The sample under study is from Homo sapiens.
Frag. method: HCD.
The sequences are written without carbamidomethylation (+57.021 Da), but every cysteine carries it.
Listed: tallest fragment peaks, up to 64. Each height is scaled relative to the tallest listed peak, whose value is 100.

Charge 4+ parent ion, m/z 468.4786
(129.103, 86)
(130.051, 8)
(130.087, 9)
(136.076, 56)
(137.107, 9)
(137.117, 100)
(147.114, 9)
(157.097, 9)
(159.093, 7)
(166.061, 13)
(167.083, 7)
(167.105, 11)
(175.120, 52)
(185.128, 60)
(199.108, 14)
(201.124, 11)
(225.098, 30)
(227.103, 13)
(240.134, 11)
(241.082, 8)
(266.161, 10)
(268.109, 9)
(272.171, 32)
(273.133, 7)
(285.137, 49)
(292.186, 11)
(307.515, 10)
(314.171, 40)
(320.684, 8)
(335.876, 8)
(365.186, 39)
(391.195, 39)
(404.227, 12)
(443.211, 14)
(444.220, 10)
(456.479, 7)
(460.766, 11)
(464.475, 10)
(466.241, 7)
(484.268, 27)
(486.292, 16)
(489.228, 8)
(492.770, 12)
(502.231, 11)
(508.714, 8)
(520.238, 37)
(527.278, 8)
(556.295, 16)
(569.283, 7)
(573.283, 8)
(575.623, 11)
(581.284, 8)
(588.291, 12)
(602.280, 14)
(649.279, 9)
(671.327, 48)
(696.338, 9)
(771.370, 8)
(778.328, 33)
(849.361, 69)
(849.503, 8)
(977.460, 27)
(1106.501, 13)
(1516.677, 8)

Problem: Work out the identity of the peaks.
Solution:
175.120: y1
391.195: y3
520.238: y4
649.279: y5
778.328: y6
849.361: y7
977.460: y8
489.228: y8^2
1106.501: y9
602.280: y10^2
285.137: b2
484.268: b4
502.231: y4-H2O

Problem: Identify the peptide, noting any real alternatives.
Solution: FHKAPSPEKAEEESER, almost certain